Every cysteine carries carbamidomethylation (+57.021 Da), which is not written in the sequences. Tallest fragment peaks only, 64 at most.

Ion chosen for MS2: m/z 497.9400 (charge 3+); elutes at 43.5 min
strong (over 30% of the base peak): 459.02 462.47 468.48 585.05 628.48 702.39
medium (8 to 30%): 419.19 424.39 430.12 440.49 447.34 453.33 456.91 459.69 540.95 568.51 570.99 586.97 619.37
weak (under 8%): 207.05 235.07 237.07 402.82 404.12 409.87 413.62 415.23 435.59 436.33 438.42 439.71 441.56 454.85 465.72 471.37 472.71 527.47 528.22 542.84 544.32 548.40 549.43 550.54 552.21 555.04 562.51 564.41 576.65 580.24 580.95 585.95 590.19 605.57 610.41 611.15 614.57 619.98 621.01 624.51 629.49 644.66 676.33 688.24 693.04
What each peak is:
| m/z | ion |
|---|---|
| 237.07 | y2 +FA |
| 459.69 | y11+++ |
| 548.40 | b4 |
| 676.33 | b5 +K |
| 585.05 | b9++ |
| 628.48 | b10++ +S |
| 468.48 | b11+++ +F |
| 619.37 | b10-H2O++ |
| 419.19 | y4-H2O or b10+++ |
| 462.47 | b7-H2O++ or b11-H2O+++ |
Proposed peptide: DRYIKKHNISFA [99%]
Modifications: none
Elemental formula: C68H106N20O18
Calculated monoisotopic mass: 1490.7994 Da
Precursor error: -0.8 ppm
Share of listed intensity explained: 42%
Bonds covered: 6 of 11
Observed mass: 1490.798 Da

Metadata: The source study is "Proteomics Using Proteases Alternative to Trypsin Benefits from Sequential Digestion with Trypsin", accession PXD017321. Taxonomy: Schizosaccharomyces pombe OY26. Conditions of this sample: strain: oy26; material: whole cell lysate; extract: in-gel digest with AspN. Cleavage enzyme: Asp-N. Setup: LTQ Orbitrap Elite, CID. Fragment masses are of low resolution, good to about 0.5 m/z.